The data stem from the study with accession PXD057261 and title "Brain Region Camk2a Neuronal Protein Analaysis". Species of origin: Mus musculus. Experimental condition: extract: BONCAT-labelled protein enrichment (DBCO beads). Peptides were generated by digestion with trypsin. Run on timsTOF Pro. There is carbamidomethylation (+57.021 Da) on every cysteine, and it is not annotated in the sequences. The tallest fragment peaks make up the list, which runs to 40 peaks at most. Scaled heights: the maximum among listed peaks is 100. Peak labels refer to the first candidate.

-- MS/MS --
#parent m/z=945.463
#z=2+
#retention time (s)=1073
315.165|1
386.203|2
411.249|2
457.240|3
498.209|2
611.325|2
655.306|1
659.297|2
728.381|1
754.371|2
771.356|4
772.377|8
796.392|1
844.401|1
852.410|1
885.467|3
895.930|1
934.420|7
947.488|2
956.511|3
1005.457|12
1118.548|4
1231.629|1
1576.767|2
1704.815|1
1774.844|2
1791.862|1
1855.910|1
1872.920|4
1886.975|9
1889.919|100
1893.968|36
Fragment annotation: 315.165 b3, 386.203 b4, 411.249 y3, 457.240 b5, 611.325 y5, 659.297 b7, 754.371 b8-H2O, 771.356 y6, 772.377 b8, 852.410 y15^2+, 885.467 b9, 895.930 y16^2+, 934.420 y7, 956.511 b10, 1005.457 y8, 1118.548 y9, 1231.629 y10, 1889.919 prec
Possible peptides:
1. VSQAASDLLAYCEAHVR: 99%
Modifications: only the fixed ones
Molecular formula: C80H128N24O27S
Monoisotopic mass: 1888.9101 Da
Share of listed intensity explained: 71%
Bond coverage: 12 of 16
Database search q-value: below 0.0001
Protein: Guanine nucleotide-binding protein G(I)/G(S)/G(O) subunit gamma-4 (Gng4, P50153)
Location: 34-50
Protein's organism: Mus musculus